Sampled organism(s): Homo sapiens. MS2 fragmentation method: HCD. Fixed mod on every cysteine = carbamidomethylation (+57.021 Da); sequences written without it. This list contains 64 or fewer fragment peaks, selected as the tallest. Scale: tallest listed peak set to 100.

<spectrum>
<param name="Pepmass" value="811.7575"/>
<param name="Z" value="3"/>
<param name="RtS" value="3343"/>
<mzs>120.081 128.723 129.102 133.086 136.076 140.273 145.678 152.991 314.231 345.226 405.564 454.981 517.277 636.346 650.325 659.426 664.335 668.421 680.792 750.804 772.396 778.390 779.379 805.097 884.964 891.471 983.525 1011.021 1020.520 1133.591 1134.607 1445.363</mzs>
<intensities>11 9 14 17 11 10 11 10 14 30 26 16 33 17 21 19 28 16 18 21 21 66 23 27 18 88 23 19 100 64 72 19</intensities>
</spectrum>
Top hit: (ac)-FRKPANDITSQLEINFGDLGR (90%)
Mods: acetylation on the N-terminus | Monoisotopic mass: 2432.2448 Da | Error: +2.4 ppm | Matched intensity: 47% | Observed mass: 2432.251 Da
Peak annotations:
immonium F 120.08
y3 345.23
y5 517.28
y6 664.34
y7 778.39
y8 891.47
y9 1020.52
y10 1133.59